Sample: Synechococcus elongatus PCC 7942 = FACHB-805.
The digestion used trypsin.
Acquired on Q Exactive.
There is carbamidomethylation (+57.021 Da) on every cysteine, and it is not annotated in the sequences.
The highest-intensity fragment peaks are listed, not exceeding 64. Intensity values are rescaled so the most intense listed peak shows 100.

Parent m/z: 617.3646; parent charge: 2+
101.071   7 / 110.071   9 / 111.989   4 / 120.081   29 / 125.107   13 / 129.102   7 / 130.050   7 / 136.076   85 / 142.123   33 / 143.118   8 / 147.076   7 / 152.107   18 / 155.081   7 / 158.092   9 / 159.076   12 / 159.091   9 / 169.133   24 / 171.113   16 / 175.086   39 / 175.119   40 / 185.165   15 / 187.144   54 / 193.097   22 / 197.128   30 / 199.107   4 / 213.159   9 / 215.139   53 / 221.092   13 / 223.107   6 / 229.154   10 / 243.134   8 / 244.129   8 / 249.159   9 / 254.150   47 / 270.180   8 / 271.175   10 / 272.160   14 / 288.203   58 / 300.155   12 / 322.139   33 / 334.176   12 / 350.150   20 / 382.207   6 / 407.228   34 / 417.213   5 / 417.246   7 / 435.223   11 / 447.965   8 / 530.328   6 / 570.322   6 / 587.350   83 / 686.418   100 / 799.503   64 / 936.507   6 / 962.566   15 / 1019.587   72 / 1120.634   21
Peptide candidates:
1) LTGYIVGLEIR: 99%
Error: +1.4 ppm
Share of listed intensity explained: 77%
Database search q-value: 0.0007
Peptide ends: one end was not made by the enzyme
Matched peaks: imm. Y (136.076), internal-GL-CO (143.118), y1-NH3 (158.092), internal-TG (159.076), internal-GL (171.113), y1 (175.119), internal-IV-CO (185.165), a2 (187.144), internal-GY-CO (193.097), b2-H2O (197.128), internal-IV (213.159), b2 (215.139), internal-GY (221.092), internal-LE (243.134), b3-H2O (254.150), internal-IVG (270.180), y2-NH3 (271.175), b3 (272.160), y2 (288.203), internal-GLE (300.155), internal-TGY (322.139), internal-GYI (334.176), a4 (407.228), b4-H2O (417.213), y3 (417.246), b4 (435.223), y4 (530.328), y5-NH3 (570.322), y5 (587.350), y6 (686.418), y7 (799.503), y8 (962.566), y9 (1019.587), y10 (1120.634)